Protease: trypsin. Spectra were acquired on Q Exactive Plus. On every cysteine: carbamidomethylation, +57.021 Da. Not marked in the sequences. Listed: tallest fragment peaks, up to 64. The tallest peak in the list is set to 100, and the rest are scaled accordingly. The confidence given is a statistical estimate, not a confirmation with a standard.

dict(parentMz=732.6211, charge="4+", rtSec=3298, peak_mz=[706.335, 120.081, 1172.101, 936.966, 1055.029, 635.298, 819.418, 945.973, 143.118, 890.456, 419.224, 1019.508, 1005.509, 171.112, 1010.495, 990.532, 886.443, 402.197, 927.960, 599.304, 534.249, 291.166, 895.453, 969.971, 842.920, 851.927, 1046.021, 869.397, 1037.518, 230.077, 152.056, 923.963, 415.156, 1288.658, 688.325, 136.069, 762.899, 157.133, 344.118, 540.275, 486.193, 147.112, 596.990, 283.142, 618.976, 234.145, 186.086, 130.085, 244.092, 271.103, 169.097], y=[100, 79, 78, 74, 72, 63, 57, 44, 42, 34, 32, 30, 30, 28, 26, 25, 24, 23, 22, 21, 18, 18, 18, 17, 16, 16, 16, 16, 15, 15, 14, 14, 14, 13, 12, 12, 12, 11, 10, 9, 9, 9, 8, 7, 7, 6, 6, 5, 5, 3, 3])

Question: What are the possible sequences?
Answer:
1) VANDNAPEHALRPGFLSTFALATDQGSK: very strong, 99%

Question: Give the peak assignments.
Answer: 706.34 y7, 120.08 imm(F), 1172.10 y22++, 936.97 b18-H2O++, 1055.03 b20++, 635.30 y6, 819.42 y8, 945.97 b18++, 143.12 a2, 890.46 y9, 419.22 y4, 1019.51 b19++, 171.11 b2, 1010.50 b19-H2O++, 990.53 y19++, 886.44 b17-H2O++, 402.20 y4-NH3, 534.25 y5, 291.17 y3, 895.45 b17++, 842.92 b16-H2O++, 851.93 b16++, 1046.02 b20-H2O++, 1037.52 y10, 230.08 int ND, 415.16 int ANDN, 688.33 y7-H2O, 344.12 int NDN, 147.11 y1, 234.15 y2, 186.09 int AN, 130.09 y1-NH3, 244.09 int DQ, 169.10 int AP